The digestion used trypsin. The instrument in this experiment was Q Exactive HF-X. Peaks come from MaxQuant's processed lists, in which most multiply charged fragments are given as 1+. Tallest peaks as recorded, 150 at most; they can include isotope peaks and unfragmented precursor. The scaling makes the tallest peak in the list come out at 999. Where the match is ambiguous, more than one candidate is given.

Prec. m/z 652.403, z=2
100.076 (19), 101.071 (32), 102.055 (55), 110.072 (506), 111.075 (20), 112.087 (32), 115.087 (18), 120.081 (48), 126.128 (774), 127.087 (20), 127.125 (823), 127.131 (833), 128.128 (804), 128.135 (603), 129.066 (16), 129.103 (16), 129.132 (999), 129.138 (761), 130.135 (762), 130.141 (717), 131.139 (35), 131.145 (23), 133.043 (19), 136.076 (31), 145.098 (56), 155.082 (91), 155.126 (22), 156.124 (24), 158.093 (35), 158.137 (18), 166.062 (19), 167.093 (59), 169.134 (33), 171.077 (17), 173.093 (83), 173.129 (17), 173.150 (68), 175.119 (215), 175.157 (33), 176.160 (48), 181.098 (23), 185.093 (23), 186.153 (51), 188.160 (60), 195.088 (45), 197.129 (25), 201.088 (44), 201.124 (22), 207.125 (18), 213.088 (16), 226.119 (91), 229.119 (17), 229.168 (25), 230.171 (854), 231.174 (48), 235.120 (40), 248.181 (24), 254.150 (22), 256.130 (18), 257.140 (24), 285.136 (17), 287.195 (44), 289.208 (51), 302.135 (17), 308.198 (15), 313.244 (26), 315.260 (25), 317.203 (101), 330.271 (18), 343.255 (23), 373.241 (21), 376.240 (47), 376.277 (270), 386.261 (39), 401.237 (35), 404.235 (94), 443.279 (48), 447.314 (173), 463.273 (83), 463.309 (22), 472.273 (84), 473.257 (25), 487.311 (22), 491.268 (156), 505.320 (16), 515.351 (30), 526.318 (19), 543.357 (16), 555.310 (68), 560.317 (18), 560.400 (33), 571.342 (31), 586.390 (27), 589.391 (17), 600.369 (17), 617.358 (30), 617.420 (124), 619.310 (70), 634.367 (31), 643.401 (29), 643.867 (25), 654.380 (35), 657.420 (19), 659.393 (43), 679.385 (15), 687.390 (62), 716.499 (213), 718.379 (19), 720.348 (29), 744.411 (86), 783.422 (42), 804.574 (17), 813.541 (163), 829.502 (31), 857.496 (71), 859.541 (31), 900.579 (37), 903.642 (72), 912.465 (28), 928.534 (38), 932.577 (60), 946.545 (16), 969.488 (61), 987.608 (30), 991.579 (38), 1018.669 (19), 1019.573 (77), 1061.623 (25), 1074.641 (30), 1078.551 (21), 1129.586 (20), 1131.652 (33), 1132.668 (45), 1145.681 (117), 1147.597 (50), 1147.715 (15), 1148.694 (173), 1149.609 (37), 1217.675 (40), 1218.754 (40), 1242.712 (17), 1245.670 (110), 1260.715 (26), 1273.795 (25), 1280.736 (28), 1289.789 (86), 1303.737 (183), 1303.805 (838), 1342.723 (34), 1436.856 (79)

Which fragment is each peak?
376.28 -> y1 +K[+229.1629], 447.31 -> y2 +A, 560.40 -> y3 +L, 617.42 -> y4 +G, 813.54 -> y6 +PV, 900.58 -> y7 +S, 987.61 -> y8 +S, 317.20 -> b1 +[+229.1629]-S, 404.24 -> b2 +S, 491.27 -> b3 +S, 687.39 -> b5 +PV, 744.41 -> b6 +G, 857.50 -> b7 +L, 928.53 -> b8 +A, 473.26 -> b3-H2O, 289.21 -> a1, 376.24 -> a2, 463.27 -> a3, 659.39 -> a5, 829.50 -> a7, 643.40 -> precursor-H2O(2+), 1303.81 -> precursor, 254.15 -> PVG internal, 230.17 -> intact tag, 126.13 -> reporter, 127.13 -> reporter, 127.13 -> reporter, 128.13 -> reporter, 128.14 -> reporter, 129.13 -> reporter, 129.14 -> reporter, 130.14 -> reporter, 130.14 -> reporter, 131.14 -> reporter, 131.15 -> reporter, 231.17 -> intact tag isotope

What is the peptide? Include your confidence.
[+229.1629]-SSSPVGLAK[+229.1629] - 99%

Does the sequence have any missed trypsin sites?
Missed cleavages: none.

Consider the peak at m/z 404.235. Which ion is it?
Ion: b2. m/z: 404.235. Corresponds to the first 2 residues (SS), charge 1+.

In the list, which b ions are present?
b1, b2, b3, b5, b6, b7 and b8.